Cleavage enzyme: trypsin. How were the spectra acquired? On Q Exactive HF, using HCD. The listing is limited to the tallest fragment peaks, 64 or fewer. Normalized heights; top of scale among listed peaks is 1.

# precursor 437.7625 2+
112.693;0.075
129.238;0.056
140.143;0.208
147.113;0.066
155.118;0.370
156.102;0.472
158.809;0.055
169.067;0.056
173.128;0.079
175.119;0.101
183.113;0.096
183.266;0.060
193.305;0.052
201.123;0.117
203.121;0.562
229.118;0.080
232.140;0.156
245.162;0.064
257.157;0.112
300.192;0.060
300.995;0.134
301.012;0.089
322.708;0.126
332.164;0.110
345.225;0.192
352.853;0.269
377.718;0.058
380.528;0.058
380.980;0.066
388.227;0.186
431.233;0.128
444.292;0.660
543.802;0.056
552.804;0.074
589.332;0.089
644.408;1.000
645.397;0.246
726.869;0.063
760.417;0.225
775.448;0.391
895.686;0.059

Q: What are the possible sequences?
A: VMK(+72.02)VLGR [probable]

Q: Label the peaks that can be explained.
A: y1 = 175.119, y2 = 232.140, y3 = 345.225, y4 = 444.292, y5 = 644.408, y5++ = 322.708, y6 = 775.448, y6++ = 388.227, b3 = 431.233, a2 = 203.121, K(+72.02)V internal = 300.192, MK(+72.02) internal = 332.164